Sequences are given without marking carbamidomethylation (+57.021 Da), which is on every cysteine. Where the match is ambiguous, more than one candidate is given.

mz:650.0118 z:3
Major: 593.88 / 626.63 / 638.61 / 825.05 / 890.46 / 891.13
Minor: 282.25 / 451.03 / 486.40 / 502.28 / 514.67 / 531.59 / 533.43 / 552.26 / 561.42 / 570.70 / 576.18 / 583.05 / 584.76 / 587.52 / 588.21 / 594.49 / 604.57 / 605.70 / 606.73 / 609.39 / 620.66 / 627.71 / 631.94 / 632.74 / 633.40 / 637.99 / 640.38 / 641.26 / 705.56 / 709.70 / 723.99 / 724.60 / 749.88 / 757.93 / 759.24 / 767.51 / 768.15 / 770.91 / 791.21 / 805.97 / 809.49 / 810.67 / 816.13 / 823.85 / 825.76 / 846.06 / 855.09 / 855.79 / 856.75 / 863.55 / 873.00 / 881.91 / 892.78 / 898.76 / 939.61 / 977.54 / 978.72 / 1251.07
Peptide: APMDSHGLR[+6.0201]PVLHYQSK[+6.0201], 0.99
Calculated monoisotopic mass: 1947.0188 Da
Precursor mass error: -2.7 ppm
Explained intensity: 46%
Protein match: Integrin alpha-5 (Itga5, P11688)
Residues: 619-635
Organism: Mus musculus
Observed mass: 1947.014 Da
Order not shown by the fragments: A1-P2, H6-L8, P10-H13, Y14-Q15, S16-K17
Labelled peaks:
b9(2+) 486.40
b5 502.28
y9(2+) or b15(3+) 570.70
y16(3+) or y10(2+) 626.63
b13(2+) 709.70
y12(2+) 723.99
y13(2+) 767.51
b8 809.49
y14-H2O(2+) 816.13
y14(2+) 825.05
b15(2+) 855.09
y7-NH3 863.55
y15-H2O(2+) or y15-NH3(2+) 881.91
y15(2+) 890.46
y8 977.54

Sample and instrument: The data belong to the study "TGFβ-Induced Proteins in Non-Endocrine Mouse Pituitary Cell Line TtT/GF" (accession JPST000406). Sample species: Mus musculus. Experimental condition: strain: TtT/GF; material: cultured cells; silac mix: vehicle (light) and TGFβ (heavy); fraction: fraction 23. The proteins had been digested by trypsin. Instrument = LTQ Orbitrap. Fragment tolerance: 0.5 m/z.